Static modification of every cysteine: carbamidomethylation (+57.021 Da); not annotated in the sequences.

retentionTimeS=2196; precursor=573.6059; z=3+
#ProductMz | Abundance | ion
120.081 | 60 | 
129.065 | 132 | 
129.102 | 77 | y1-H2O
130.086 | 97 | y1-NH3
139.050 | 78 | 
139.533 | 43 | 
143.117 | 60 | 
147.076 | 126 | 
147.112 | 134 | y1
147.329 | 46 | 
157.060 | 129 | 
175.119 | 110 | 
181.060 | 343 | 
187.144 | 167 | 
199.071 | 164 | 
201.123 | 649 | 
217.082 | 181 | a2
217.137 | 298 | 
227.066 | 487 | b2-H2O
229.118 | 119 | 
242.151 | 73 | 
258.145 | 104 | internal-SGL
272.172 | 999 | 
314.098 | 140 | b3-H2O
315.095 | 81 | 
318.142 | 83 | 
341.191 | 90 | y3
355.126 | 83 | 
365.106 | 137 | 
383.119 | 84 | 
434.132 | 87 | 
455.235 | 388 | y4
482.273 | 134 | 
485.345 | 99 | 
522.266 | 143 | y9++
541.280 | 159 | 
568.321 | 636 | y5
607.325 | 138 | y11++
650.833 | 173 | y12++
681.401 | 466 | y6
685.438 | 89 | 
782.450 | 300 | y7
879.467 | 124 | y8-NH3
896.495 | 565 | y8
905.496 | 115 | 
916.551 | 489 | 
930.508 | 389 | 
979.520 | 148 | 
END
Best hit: EDSSSGLM(ox)NTLLNGHK [99%]
Chemical formula: C69H115N21O28S
Monoisotopic mass: 1717.7941 Da
Intensity explained: 42%
Cleavages seen: 10 of 15
Taxon: Homo sapiens
Stretches of unproven order: E1-S4, G6-L7, G14-H15

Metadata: In terms of species, the sample is from Homo sapiens. Proteins were subjected to digestion with trypsin. Tandem mass spectra were obtained by HCD.